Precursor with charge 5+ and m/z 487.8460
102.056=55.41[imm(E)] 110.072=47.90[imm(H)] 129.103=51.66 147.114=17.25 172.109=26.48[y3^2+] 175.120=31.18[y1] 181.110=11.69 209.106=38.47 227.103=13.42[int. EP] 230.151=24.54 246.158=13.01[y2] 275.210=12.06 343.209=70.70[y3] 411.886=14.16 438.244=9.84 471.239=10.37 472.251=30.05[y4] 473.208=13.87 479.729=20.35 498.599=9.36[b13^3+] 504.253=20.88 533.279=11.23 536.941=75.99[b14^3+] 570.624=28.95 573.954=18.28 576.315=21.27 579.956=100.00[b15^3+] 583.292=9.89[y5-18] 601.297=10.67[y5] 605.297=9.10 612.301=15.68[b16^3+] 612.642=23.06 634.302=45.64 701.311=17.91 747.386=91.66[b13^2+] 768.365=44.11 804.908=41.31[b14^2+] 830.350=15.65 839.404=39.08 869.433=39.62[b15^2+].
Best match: AARPHLEHQRPAEDEPEEPAR
Match confidence: 0.90
Modified residues: none
Elemental formula: C102H159N35O35
Calculated mass: 2434.1738 Da
Precursor mass error: +8.1 ppm
Explained intensity: 57%
Cleavages seen: 8 of 20
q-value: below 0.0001
Order taken from the database: A1-E13
Likely also present: HAYTPMEK [z=2] - y1 147.114, b2 209.106, y4 504.253, y5 605.297, b6 701.311, y6 768.365, b7 830.350, y7 839.404

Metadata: Experimental condition: material: cells; genotype: wild type; treatment: electron donor: ethanol; dose: 20 mM; medium: sulfate basal medium with cobalt and vitamin B12; time: mid-exponential phase. Peptides were produced with trypsin as the protease. For these measurements the instrument was Orbitrap Exploris 480 and fragmentation was done by HCD.